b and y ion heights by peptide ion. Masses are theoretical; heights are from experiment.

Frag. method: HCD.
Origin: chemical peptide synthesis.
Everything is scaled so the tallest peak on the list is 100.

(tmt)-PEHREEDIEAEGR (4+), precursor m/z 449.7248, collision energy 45
[
175.12  44 "y1";
181.10  2 "y3++";
232.14  86 "y2";
250.48  5 "b4+++";
293.49  4 "b5+++";
297.17  9 "b3++";
327.22  2 "b1";
336.51  11 "b6+++";
361.18  30 "y3";
374.85  12 "b7+++";
432.22  59 "y4";
439.74  10 "b5++";
456.27  49 "b2";
504.26  31 "b6++";
561.26  25 "y5";
561.77  100 "b7++";
593.32  12 "b3";
1122.54  2 "b7"
]

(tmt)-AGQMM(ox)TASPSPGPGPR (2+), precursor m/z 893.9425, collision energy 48
[
175.12  17 "y1";
272.17  16 "y2";
301.21  75 "b1";
329.19  3 "y3";
358.23  70 "b2";
426.25  31 "y4";
483.27  7 "y5";
486.29  100 "b3";
580.32  50 "y6";
617.33  24 "b4";
667.35  5 "y7";
764.40  35 "y8";
851.44  11 "y9";
922.47  37 "y10";
936.45  1 "b7";
1023.52  11 "y11"
]

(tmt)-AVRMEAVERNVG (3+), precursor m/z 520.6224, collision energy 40
[
175.11  23 "y2";
278.69  47 "b3++";
301.21  50 "b1";
400.28  47 "b2";
408.73  53 "b5++";
444.25  37 "b6++";
445.25  53 "y4";
493.79  70 "b7++";
558.31  73 "b8++";
574.29  50 "y5";
630.33  17 "y11++";
673.36  57 "y6";
744.40  100 "y7";
873.44  37 "y8";
1004.48  30 "y9"
]

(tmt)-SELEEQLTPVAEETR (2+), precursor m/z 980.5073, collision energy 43
[
175.12  56 "y1";
276.17  84 "y2";
317.20  46 "b1";
405.21  24 "y3";
446.24  100 "b2";
534.25  7 "y4";
559.33  41 "b3";
605.29  10 "y5";
688.37  51 "b4";
704.36  2 "y6";
801.41  24 "y7";
817.41  39 "b5";
902.46  7 "y8";
945.47  38 "b6";
1015.54  7 "y9";
1058.56  11 "b7";
1143.60  7 "y10";
1159.60  5 "b8";
1272.64  7 "y11";
1401.69  4 "y12";
1514.77  3 "y13"
]

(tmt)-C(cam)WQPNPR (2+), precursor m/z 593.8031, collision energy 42
[
175.12  42 "y1";
272.17  64 "y2";
386.21  3 "y3";
390.20  83 "b1";
483.27  51 "y4";
576.28  62 "b2";
611.33  12 "y5";
704.34  100 "b3";
797.41  26 "y6";
801.39  3 "b4";
915.43  25 "b5"
]

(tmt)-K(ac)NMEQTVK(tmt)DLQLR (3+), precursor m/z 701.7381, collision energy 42
[
175.12  99 "y1";
257.66  5 "b2++";
288.20  14 "y2";
323.18  7 "b3++";
387.70  5 "b4++";
400.28  42 "b1";
416.26  8 "y3";
501.32  3 "y6++";
514.32  50 "b2";
529.35  100 "y4";
550.85  5 "y7++";
601.38  4 "y8++";
644.37  14 "y5";
645.36  32 "b3";
665.41  7 "y9++";
729.93  4 "y10++";
730.42  10 "b8++";
774.40  29 "b4";
787.93  36 "b9++";
795.45  3 "y11++";
852.47  6 "y12++";
902.46  11 "b5";
908.51  6 "b11++";
965.05  8 "b12++";
1003.51  7 "b6";
1100.70  3 "y7";
1102.58  5 "b7"
]

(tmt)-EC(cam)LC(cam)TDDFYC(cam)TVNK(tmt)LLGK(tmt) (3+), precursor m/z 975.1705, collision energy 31
[
359.21  49 "b1";
376.28  51 "y1";
433.30  88 "y2";
508.87  24 "y5++";
519.24  27 "b2";
546.38  58 "y3";
565.89  39 "y6++";
615.42  27 "y7++";
632.33  37 "b3";
659.47  53 "y4";
665.94  22 "y8++";
745.96  25 "y9++";
792.36  18 "b4";
827.49  22 "y10++";
893.41  9 "b5";
901.03  100 "y11++";
958.54  63 "y12++";
1008.43  53 "b6";
1016.05  11 "y13++";
1066.58  21 "y14++";
1123.46  97 "b7";
1130.77  33 "y6";
1133.02  43 "b14++";
1146.59  34 "y15++";
1189.57  56 "b15++";
1203.13  19 "y16++";
1229.83  13 "y7";
1246.11  47 "b16++";
1270.53  34 "b8";
1274.62  19 "b17++";
1283.15  35 "y17++";
1330.88  8 "y8";
1433.59  20 "b9"
]

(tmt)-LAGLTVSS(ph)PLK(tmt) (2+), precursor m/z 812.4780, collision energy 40
[
343.25  62 "b1";
376.28  100 "y1";
414.29  36 "b2";
471.31  48 "b3";
489.36  12 "y2";
584.40  43 "b4";
586.41  74 "y3";
685.44  51 "b5";
784.51  26 "b6";
871.55  6 "b7"
]

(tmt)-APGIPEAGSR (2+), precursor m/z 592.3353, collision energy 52
[
175.12  70 "y1";
262.15  10 "y2";
301.21  100 "b1";
319.17  14 "y3";
390.21  71 "y4";
398.26  10 "b2";
455.28  90 "b3";
519.25  6 "y5";
568.37  43 "b4";
616.30  32 "y6";
786.41  6 "y8";
794.46  4 "b6";
883.46  17 "y9"
]